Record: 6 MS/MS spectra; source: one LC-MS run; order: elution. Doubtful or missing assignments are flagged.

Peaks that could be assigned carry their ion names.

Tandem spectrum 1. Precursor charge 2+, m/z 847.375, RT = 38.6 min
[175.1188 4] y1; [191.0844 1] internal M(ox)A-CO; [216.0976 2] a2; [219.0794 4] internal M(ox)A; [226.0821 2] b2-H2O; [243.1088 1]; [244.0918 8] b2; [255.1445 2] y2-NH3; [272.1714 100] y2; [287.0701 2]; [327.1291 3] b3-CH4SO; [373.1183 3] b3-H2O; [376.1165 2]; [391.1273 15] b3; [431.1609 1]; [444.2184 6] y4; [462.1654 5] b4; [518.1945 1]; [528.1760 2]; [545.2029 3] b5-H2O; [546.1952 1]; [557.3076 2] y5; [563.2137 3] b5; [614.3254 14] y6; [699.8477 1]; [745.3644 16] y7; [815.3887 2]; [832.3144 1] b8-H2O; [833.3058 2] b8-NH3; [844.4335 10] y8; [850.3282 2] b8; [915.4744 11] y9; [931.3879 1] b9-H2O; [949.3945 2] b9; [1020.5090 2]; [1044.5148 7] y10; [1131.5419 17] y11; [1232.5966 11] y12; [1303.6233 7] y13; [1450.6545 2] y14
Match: NEM(ox)ATSEAVMGLGDPR
Conf.: 90%
Theoretical neutral mass: 1692.7447 Da
Explained intensity: 95%
Organism: Homo sapiens
Stretches of unproven order: N1-E2, G13-D14

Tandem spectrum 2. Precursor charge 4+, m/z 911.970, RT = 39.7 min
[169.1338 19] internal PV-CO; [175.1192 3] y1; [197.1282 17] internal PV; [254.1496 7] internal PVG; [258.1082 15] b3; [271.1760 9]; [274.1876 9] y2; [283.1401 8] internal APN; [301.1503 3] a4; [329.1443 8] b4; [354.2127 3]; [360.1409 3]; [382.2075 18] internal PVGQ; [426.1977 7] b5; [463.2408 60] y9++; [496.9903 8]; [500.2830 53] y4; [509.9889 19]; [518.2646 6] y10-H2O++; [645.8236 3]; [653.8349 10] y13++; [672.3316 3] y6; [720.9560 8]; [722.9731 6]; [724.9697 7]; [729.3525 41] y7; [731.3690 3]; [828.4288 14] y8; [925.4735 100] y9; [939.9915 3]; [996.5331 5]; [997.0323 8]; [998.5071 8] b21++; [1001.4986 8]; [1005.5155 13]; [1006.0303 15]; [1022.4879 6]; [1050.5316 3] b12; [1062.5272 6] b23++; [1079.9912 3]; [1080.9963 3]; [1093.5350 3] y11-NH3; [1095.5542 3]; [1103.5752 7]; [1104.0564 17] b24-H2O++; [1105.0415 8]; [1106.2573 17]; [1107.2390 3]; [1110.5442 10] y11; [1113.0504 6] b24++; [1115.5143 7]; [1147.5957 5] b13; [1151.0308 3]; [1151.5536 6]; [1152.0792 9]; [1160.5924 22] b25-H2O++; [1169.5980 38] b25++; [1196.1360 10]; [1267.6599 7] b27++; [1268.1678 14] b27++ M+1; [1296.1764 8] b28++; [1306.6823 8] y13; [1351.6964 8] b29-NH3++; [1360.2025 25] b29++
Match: EGAAPGAARPTAPNAQTPSHLGATLPVGQPVGGDPEVR isolated at M+1
Conf.: 90%
Theoretical neutral mass: 3642.8503 Da
Explained intensity: 74%
Organism: Homo sapiens
Stretches of unproven order: E1-A3, G6-A12, N14-L21, G22-A23, P26-V27, G33-D34, P35-E36

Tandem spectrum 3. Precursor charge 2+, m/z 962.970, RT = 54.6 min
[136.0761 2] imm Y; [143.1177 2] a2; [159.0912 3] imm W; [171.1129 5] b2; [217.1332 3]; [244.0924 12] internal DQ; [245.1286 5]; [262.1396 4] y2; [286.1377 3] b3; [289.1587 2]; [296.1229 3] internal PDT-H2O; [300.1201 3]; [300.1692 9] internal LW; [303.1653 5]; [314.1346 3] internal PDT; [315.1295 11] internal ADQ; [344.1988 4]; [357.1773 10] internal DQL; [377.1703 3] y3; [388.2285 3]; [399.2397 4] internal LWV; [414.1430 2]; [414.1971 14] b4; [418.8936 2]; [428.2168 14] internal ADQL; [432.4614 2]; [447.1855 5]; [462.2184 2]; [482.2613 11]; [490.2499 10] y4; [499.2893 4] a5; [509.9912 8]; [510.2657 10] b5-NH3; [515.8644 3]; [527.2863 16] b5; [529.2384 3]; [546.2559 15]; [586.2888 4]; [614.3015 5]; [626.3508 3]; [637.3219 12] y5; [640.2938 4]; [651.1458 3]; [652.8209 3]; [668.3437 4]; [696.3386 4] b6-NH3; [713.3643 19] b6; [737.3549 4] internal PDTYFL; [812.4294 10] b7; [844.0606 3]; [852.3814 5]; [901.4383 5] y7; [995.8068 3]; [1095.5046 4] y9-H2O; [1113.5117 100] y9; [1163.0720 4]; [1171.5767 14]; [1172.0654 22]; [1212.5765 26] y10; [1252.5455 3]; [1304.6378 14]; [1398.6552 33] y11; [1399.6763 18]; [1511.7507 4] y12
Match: VADQLWVPDTYFLN(deam)DK
Conf.: 99%
Theoretical neutral mass: 1923.9254 Da
Explained intensity: 66%
Stretches of unproven order: V1-A2, P8-D9, T10-Y11, D15-K16

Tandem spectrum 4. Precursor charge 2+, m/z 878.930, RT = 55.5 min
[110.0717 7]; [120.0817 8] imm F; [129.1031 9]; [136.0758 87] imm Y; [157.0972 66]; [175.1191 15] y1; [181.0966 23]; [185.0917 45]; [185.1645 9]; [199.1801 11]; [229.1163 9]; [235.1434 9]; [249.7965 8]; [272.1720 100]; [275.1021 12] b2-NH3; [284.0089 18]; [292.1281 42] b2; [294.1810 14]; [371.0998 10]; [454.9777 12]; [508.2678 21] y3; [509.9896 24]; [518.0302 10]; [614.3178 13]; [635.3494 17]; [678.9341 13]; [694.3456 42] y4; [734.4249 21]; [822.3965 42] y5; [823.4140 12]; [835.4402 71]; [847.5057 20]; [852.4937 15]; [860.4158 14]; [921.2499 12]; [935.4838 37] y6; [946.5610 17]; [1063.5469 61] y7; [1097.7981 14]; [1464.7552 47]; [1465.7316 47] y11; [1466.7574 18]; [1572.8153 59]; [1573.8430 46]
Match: YQSN(deam)SIQIQWFWR
Conf.: 65%
Other contenders: YQSNSIQIQWFWR isolated at M+1 (confidence 30%)
Organism: Homo sapiens

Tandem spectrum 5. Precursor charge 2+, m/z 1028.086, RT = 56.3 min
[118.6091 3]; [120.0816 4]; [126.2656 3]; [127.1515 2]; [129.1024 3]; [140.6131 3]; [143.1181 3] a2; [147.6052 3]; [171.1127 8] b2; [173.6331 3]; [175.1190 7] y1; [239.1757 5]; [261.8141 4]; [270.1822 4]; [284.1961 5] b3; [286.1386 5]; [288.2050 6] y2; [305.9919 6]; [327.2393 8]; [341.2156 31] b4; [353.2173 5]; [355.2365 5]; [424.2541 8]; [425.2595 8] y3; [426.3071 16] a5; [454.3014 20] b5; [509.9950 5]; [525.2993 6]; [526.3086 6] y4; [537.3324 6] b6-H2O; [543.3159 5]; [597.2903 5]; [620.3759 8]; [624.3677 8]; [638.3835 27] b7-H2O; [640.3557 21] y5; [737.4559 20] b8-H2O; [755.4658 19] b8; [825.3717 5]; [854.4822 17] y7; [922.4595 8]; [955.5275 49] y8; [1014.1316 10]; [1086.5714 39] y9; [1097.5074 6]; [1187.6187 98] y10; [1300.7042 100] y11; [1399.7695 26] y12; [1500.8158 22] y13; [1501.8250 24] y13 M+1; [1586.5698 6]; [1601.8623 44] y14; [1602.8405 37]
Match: VALGITTVLTMTTINTHLR
Conf.: 99%
Theoretical neutral mass: 2054.1558 Da
Explained intensity: 77%
Stretches of unproven order: V1-A2, T13-I14

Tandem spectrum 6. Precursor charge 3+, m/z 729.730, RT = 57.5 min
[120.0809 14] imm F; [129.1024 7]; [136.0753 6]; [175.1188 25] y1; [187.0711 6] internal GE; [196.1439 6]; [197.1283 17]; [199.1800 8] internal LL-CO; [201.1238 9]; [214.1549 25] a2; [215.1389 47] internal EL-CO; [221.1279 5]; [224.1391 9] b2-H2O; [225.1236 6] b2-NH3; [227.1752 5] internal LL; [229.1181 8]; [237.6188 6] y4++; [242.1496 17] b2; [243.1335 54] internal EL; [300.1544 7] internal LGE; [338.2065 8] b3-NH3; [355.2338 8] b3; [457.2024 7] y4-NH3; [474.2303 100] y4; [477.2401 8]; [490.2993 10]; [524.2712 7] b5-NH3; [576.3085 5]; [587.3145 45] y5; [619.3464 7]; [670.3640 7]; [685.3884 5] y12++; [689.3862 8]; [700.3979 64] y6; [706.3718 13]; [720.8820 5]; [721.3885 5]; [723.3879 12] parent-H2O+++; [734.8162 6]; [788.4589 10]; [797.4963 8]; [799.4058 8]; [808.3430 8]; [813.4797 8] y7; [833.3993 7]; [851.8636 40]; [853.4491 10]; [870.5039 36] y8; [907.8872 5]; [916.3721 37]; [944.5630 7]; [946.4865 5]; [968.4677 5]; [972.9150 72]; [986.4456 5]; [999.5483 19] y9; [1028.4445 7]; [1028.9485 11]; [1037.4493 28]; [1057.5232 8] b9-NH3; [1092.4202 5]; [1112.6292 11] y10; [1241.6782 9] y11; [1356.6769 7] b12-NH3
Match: QLLGEFEKELEGILLPSDR isolated at M+1
Conf.: 90%
Theoretical neutral mass: 2185.1630 Da
Explained intensity: 59%
Organism: Homo sapiens
Stretches of unproven order: Q1-L2, G4-E7, P16-D18

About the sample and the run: Species sampled: Homo sapiens. Proteolytic enzyme: trypsin. Fragmentation technique: HCD.